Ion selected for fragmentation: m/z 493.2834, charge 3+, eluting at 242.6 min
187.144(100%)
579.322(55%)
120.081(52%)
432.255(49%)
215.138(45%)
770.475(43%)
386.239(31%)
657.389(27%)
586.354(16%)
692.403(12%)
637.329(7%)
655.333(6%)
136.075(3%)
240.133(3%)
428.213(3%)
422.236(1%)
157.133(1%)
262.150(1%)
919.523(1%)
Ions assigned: 120.081 = imm(F), 262.150 = y2, 428.213 = b5-H2O, 432.255 = y4, 579.322 = y5, 655.333 = b8-H2O, 692.403 = y6, 919.523 = y9
Hits:
1. SGSTIIGGLLFGLSR | 90%
Mods: none
Calculated monoisotopic mass: 1476.8300 Da
Precursor error: -1.1 ppm
Explained intensity: 39%
Backbone bonds with an ion: 5 of 14
From protein: Undecaprenyl-diphosphatase (uppP, Q88IY7)
Position in protein: 168-182

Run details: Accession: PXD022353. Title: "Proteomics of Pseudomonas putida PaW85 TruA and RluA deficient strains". Sample species: Pseudomonas putida KT2440. Experimental condition: strain: PaW85 (KT2440 isogenic); material: whole cells; genotype: truA deletion; medium: M9 glucose + casamino acids; time: mid-log phase. The digest was prepared with trypsin. MS instrument: LTQ Orbitrap XL.